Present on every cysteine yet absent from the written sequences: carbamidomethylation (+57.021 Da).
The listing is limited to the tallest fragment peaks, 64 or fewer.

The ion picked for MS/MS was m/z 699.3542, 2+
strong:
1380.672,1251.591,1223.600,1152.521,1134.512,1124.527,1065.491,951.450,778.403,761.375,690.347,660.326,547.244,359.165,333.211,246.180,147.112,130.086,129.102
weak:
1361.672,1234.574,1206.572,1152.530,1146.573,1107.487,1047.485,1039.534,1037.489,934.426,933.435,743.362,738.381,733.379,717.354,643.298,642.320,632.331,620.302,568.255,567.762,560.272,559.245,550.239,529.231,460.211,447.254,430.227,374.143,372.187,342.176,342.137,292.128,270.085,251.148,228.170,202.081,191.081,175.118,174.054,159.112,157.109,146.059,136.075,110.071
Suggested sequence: RSDTSLTW[Trp->Kynurenin]NSVK, good, 90%
Chemical formula: C58H96N18O22; Precursor mass error: -0.6 ppm; Intensity explained: 69%; Bonds covered: 9 of 11; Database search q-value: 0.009; Source protein: Lactotransferrin (LTF, P02788); Location: 462-473; Organism: Homo sapiens
Peak assignments: 129.102 is y1-H2O | 130.086 is y1-NH3 | 147.112 is y1 | 202.081 is int NS | 228.170 is y2-H2O | 246.180 is y2 | 292.128 is int TW[Trp->Kynurenin] | 333.211 is y3 | 342.137 is b3-NH3 | 359.165 is b3 | 372.187 is b7-H2O 2+ | 430.227 is y4-NH3 | 447.254 is y4 | 460.211 is b4 | 529.231 is b5-H2O | 547.244 is b5 | 567.762 is b10-H2O 2+ | 568.255 is b10-NH3 2+ | 620.302 is y5-NH3 | 632.331 is a6 | 642.320 is b6-H2O | 643.298 is b6-NH3 | 660.326 is b6 | 690.347 is p-H2O 2+ | 733.379 is a7 | 738.381 is y6 | 743.362 is b7-H2O | 761.375 is b7 | 933.435 is b8-H2O | 934.426 is b8-NH3 | 951.450 is b8 | 1037.489 is a9 | 1039.534 is y9 | 1047.485 is b9-H2O | 1065.491 is b9 | 1124.527 is a10 | 1134.512 is b10-H2O | 1152.530 is b10 | 1223.600 is a11 | 1234.574 is b11-NH3 | 1251.591 is b11

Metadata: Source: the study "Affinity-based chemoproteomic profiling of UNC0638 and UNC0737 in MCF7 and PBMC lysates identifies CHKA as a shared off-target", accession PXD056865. Material from Homo sapiens was analysed. Recorded for this sample: strain: peripheral blood mononuclear cells; material: whole cell lysate; extract: affinity pull-down on immobilised UNC0965 (biotinylated UNC0638). Digestion enzyme: trypsin. MS/MS acquired on Q Exactive. Peaks come from MaxQuant's processed lists, in which most multiply charged fragments are given as 1+.